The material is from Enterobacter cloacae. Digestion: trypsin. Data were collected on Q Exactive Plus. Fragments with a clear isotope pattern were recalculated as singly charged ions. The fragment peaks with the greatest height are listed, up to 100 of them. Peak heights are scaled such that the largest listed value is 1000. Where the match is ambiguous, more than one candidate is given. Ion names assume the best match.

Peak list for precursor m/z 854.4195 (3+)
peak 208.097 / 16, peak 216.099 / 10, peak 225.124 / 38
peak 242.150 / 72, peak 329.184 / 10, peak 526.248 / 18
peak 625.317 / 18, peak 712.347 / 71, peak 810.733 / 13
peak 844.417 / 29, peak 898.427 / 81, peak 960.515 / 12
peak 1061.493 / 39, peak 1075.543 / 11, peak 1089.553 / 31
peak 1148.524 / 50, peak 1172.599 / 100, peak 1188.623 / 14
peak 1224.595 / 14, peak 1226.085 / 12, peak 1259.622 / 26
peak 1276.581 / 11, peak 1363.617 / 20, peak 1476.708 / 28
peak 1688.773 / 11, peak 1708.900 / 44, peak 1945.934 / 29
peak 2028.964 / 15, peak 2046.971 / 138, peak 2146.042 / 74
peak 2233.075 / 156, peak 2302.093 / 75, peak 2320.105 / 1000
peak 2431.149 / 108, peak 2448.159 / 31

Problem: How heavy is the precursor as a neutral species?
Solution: 2560.237 Da, i.e. (m/z − 1.00728) × 3.

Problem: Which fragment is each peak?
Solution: 216.099 [QS internal], 225.124 [b2-NH3], 242.150 [b2], 329.184 [b3], 526.248 [y4], 625.317 [y5], 712.347 [y6], 898.427 [y7], 1061.493 [y8], 1148.524 [y9], 1224.595 [y21++], 1276.581 [y10], 1363.617 [y11], 1476.708 [y12], 1688.773 [y14], 1945.934 [y16], 2028.964 [y17-H2O], 2046.971 [y17], 2146.042 [y18], 2233.075 [y19], 2302.093 [y20-H2O], 2320.105 [y20], 2431.149 [y21-NH3], 2448.159 [y21]

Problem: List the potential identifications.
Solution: IQSSVTTRPDISQSYWSVYGMR
Conf.: confident, 99%